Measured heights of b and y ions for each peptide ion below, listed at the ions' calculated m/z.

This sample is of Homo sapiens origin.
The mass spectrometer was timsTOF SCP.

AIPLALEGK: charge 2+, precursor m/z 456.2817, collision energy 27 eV
204.134	67	y(2)
333.177	56	y(3)
395.265	45	b(4)
446.261	86	y(4)
517.298	77	y(5)
630.382	9	y(6)
727.435	100	y(7)

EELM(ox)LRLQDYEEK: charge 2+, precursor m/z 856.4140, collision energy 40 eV
259.092	52	b(2)
276.155	100	y(2)
372.177	66	b(3)
405.198	54	y(3)
568.261	41	y(4)
683.288	8	y(5)
788.397	58	b(6)
811.347	28	y(6)
924.431	47	y(7)
1029.540	39	b(8)
1144.567	20	b(9)
1436.673	74	b(11)

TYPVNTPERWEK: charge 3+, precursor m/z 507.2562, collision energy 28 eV
265.118	47	b(2)
422.719	35	y(6)²⁺
462.235	78	y(3)
473.243	14	y(7)²⁺
530.265	100	y(8)²⁺
579.799	74	y(9)²⁺
618.336	49	y(4)
628.325	70	y(10)²⁺
709.857	95	y(11)²⁺
747.378	75	y(5)
844.431	40	y(6)
945.479	77	y(7)
1059.522	77	y(8)
1158.590	35	y(9)

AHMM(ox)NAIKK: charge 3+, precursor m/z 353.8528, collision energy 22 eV
275.208	44	y(2)
340.144	40	b(3)
388.292	71	y(3)
426.228	46	y(7)²⁺
459.329	37	y(4)
487.179	60	b(4)
494.757	100	y(8)²⁺
573.372	42	y(5)
601.222	28	b(5)
672.259	51	b(6)

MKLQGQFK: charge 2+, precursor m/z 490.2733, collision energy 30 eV
294.181	61	y(2)
422.240	77	y(3)
479.261	64	y(4)
558.307	32	b(5)
607.320	64	y(5)
686.365	32	b(6)
720.404	100	y(6)
848.499	8	y(7)